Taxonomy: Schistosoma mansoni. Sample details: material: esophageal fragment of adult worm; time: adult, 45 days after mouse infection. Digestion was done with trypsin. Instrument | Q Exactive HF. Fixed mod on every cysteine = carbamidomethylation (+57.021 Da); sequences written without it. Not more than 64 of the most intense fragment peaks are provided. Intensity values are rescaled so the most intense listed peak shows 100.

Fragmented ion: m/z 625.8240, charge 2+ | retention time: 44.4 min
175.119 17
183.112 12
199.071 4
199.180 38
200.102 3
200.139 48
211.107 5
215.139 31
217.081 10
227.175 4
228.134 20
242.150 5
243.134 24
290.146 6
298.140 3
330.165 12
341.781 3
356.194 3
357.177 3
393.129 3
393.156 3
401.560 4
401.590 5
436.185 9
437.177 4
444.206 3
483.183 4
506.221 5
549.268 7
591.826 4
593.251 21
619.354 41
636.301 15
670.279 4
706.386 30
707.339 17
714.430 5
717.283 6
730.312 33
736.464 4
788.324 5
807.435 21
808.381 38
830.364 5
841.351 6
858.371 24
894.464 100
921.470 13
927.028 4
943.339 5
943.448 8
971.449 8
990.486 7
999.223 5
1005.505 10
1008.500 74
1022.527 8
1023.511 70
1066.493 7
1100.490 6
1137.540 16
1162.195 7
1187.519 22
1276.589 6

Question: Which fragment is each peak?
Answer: 175.119 (y1) | 200.139 (a2) | 211.107 (b2-17) | 228.134 (b2) | 330.165 (int. LQ(+0.98)S) | 357.177 (b3) | 444.206 (b4) | 619.354 (y5) | 706.386 (y6) | 807.435 (y7) | 894.464 (y8) | 1005.505 (y9-18) | 1023.511 (y9)

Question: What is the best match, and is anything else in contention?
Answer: NLQ(+0.98)STSPSFIR
Posterior probability: 98%

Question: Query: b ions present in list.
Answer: b2, b3 and b4.